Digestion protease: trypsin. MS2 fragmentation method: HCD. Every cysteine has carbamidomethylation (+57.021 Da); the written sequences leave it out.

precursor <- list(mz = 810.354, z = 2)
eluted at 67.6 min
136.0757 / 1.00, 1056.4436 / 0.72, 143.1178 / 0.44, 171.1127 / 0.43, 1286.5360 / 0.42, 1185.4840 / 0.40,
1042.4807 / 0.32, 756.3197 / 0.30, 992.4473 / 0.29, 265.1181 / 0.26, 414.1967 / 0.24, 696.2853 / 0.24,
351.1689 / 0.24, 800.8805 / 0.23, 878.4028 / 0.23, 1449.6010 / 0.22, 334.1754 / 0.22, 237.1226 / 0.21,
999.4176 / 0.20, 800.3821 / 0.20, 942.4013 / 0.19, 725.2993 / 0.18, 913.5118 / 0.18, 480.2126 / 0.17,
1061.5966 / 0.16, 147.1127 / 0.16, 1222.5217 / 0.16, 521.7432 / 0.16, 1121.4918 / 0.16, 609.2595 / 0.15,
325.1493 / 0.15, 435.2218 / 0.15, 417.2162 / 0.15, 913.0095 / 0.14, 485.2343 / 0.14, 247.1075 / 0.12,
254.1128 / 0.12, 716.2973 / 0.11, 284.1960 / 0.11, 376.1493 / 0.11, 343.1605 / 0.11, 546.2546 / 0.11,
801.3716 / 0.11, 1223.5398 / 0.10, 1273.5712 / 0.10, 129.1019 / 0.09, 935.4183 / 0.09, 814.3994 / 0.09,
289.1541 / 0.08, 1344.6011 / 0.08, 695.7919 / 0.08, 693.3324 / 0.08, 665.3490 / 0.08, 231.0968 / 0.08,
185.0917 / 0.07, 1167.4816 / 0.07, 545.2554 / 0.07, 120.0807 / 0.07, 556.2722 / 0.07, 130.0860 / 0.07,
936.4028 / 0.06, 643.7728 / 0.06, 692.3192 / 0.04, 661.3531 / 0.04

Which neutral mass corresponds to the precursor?
1618.693 Da, obtained as 2 × (m/z − 1.00728).

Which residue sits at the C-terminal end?
Lysine, i.e. K.

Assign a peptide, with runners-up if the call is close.
AVYTEGGWFEEGM[Oxidation]K
How sure: 99%

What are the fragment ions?
* 120.0807 = F immonium
* 129.1019 = y(1)-H2O
* 130.0860 = y(1)-NH3
* 136.0757 = Y immonium
* 143.1178 = a(2)
* 147.1127 = y(1)
* 171.1127 = b(2)
* 231.0968 = int(TE)
* 237.1226 = int(YT-CO)
* 247.1075 = int(YT-H2O)
* 265.1181 = int(YT)
* 334.1754 = b(3)
* 351.1689 = y(3)
* 417.2162 = b(4)-H2O
* 435.2218 = b(4)
* 480.2126 = y(4)
* 545.2554 = y(5)-CH4SO
* 546.2546 = b(5)-H2O
* 609.2595 = y(5)
* 643.7728 = y(11)^2
* 692.3192 = y(6)-CH4SO
* 716.2973 = y(12)-H2O^2
* 725.2993 = y(12)^2
* 756.3197 = y(6)
* 878.4028 = y(7)-CH4SO
* 935.4183 = y(8)-CH4SO
* 942.4013 = y(7)
* 992.4473 = y(9)-CH4SO
* 999.4176 = y(8)
* 1056.4436 = y(9)
* 1121.4918 = y(10)-CH4SO
* 1167.4816 = y(10)-H2O
* 1185.4840 = y(10)
* 1286.5360 = y(11)
* 1449.6010 = y(12)

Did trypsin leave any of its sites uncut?
No.

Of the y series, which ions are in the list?
y1, y3, y4, y5, y6, y7, y8, y9, y10, y11 and y12.